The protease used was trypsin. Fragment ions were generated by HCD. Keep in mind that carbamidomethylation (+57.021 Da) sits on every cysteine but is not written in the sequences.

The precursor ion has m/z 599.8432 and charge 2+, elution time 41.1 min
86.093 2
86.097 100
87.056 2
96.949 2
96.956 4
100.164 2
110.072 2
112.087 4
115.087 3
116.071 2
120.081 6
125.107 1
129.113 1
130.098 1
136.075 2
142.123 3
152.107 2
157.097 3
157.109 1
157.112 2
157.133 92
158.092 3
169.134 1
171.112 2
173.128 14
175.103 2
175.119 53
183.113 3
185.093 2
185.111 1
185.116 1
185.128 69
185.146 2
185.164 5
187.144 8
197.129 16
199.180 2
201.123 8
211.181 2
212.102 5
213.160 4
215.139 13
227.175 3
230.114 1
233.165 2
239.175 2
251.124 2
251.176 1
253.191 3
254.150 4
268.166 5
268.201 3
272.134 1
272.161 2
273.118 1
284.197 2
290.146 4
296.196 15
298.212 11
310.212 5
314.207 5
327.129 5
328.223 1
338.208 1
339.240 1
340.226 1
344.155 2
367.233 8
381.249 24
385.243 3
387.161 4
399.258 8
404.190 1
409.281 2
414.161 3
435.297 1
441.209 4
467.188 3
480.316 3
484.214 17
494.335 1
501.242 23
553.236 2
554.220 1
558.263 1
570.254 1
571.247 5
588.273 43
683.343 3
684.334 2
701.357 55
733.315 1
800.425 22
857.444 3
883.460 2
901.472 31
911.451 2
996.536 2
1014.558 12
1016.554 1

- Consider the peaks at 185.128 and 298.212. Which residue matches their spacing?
  The spacing of 113.084 matches leucine or isoleucine (L/I), whose residue mass is 113.084.

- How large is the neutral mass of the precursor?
  Computed: 1197.672 Da. Method: (m/z − 1.00728) × 2.

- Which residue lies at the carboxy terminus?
  Arginine (R)

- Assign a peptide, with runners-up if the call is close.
  * AILTVLSPNDR, near certain

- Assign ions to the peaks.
  86.097 immonium L/I, 87.056 immonium N, 112.087 immonium R-NH3, 129.113 immonium R, 157.097 internal SP-CO, 157.109 y1-H2O, 157.133 a2, 158.092 y1-NH3, 173.128 internal TV-CO, 175.119 y1, 183.113 internal TV-H2O, 185.093 internal SP, 185.128 b2, 185.164 internal VL-CO, 187.144 internal LT-CO, 197.129 internal LT-H2O, 199.180 internal IL-CO, 201.123 internal TV, 212.102 internal PN, 213.160 internal VL, 215.139 internal LT, 227.175 internal IL, 272.134 y2-H2O, 273.118 y2-NH3, 290.146 y2, 296.196 internal LTV-H2O, 298.212 b3, 310.212 internal ILT-H2O, 314.207 internal LTV, 327.129 internal PND, 328.223 internal ILT, 381.249 b4-H2O, 387.161 y3-NH3, 399.258 b4, 404.190 y3, 414.161 internal SPND, 480.316 b5-H2O, 484.214 y4-NH3, 501.242 y4, 571.247 y5-NH3, 588.273 y5, 683.343 y6-H2O, 684.334 y6-NH3, 701.357 y6, 800.425 y7, 883.460 y8-H2O, 901.472 y8, 1014.558 y9

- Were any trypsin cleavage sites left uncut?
  No missed cleavages.

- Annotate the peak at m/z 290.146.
  m/z 290.146 represents y2, namely the last 2 residues (DR), charge 1+.